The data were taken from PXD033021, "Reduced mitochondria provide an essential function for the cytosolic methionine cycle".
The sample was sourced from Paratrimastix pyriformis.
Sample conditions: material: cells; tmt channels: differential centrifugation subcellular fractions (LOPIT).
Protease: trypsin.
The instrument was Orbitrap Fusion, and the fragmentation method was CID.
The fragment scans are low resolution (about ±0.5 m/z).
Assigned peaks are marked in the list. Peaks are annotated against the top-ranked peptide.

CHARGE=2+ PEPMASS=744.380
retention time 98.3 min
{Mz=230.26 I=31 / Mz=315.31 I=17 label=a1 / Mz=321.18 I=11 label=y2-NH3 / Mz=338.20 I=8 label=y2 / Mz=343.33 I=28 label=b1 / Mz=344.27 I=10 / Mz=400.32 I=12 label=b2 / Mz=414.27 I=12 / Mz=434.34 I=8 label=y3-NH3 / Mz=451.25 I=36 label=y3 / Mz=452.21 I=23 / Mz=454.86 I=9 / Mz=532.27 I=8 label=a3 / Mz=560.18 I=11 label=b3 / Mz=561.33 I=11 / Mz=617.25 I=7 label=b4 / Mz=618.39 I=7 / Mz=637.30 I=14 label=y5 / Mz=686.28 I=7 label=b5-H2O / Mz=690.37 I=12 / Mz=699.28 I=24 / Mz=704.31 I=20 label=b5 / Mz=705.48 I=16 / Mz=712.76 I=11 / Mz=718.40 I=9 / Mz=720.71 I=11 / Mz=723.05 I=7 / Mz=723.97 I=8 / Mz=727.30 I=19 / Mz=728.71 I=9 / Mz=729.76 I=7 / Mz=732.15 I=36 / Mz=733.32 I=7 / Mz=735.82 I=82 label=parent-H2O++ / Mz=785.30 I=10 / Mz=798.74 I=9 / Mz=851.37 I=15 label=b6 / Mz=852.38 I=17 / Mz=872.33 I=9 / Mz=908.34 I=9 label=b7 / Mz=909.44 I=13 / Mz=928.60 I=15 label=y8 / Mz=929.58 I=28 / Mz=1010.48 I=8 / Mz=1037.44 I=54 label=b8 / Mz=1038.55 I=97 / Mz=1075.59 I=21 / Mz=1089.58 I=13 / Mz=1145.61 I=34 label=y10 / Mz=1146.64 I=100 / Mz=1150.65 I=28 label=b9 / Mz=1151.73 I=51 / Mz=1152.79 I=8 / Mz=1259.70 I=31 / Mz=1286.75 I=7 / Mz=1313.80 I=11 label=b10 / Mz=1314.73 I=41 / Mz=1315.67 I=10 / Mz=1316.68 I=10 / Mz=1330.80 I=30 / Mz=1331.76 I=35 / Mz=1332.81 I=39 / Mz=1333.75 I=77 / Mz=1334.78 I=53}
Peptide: (tmt)-LGC(cam)GSFGEIYR
Conf.: 99%
Alternatives: none
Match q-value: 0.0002; Source protein: non-specific serine/threonine protein kinase (PAPYR_1119, A0ABQ8UTM3); Location: 47-57; Taxon: Paratrimastix pyriformis; Observed mass: 1486.745 Da; Residues whose order the peaks leave open: none